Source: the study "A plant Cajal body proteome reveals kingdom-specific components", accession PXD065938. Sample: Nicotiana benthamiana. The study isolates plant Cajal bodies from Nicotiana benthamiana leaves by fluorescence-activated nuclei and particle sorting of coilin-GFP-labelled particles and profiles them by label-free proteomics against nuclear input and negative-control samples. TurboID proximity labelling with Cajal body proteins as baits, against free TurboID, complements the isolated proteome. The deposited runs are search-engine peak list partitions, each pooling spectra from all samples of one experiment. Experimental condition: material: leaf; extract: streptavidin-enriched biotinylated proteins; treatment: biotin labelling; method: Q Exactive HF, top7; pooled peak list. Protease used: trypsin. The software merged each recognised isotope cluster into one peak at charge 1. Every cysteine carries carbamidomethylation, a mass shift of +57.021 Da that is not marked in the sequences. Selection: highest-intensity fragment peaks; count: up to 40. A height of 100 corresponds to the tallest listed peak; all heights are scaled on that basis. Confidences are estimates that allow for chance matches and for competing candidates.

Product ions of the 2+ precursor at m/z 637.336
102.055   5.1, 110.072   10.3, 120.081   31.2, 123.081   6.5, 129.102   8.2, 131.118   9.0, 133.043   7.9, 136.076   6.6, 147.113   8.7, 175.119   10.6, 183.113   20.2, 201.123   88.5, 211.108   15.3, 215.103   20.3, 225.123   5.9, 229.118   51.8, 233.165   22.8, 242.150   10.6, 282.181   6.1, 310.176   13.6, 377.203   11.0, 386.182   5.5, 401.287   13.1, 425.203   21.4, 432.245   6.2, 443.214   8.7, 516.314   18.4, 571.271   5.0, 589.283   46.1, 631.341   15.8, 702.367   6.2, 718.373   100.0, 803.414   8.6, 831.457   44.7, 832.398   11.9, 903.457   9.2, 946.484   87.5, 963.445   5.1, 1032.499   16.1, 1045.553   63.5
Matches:
#1 EVVDISDDILR - secure, 99%
Modified residues: none
Chemical formula: C54H92N14O21
Explained intensity: 67%
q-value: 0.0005
Protein match: Eukaryotic translation initiation factor-like (LOC107771688, A0A1S3Y3A2)
Position in protein: 76-86
Order not shown by the fragments: E1-V2
Peak labels: 102.055 a1 | 175.119 y1 | 201.123 a2 | 211.108 b2-H2O | 215.103 VD internal | 229.118 b2 | 310.176 b3-H2O | 401.287 y3 | 425.203 b4-H2O | 443.214 b4 | 516.314 y4 | 631.341 y5 | 718.373 y6 | 831.457 y7 | 946.484 y8 | 1045.553 y9